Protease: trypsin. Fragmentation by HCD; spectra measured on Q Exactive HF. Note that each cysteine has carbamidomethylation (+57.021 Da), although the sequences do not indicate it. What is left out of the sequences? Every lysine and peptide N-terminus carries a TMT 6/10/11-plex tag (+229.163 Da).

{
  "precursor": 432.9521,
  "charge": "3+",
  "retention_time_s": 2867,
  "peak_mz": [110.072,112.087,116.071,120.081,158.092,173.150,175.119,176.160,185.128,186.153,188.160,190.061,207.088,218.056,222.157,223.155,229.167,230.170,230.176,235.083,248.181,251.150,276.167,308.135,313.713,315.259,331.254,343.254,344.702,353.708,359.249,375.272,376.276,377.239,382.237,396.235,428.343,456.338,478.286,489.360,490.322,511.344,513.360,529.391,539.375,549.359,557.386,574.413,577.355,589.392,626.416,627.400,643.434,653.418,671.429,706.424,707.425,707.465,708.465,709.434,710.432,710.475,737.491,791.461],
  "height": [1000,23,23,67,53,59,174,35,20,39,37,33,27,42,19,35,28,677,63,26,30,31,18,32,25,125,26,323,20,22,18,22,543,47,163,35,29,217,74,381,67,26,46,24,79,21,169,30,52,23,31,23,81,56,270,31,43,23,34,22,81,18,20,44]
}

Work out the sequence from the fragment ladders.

For the precursor at m/z 432.9521 in charge state 3+, the neutral mass is 1295.834 Da.

y series, read from the C-terminus, starting from water plus a proton (19.018):
y1 376.276: +357.258 = K(+229.16)
y2 489.360: +113.084 = L/I
y3 626.416: +137.056 = H
From the final y ion to the whole peptide (MH+): 670.43 = an unassigned stretch

The b series is read from the N-terminus and starts from a proton (1.007):
b1 343.254: +342.247 = L/I with the terminal +229.16
b2 456.338: +113.084 = L/I
b3 557.386: +101.048 = T
b4 671.429: +114.043 = N
Subtracting water and the last b ion from MH+: 607.40 = an unassigned stretch

Match = LLTNHLK, mass (calc.) = 1295.833 Da. The ladders do not distinguish L from I.

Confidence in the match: high
Ions assigned: y1 (376.276) | y2 (489.360) | y3 (626.416) | y3²⁺ (313.713) | b1 (343.254) | b2 (456.338) | b3 (557.386) | b4 (671.429) | y1-NH3 (359.249) | b3-H2O (539.375) | b4-H2O (653.418) | b5-NH3 (791.461) | b5-NH3²⁺ (396.235) | a1 (315.259) | a2 (428.343) | a3 (529.391) | a4 (643.434) | internal HL-CO (223.155) | internal HL (251.150) | H immonium (110.072) | whole tag (230.170)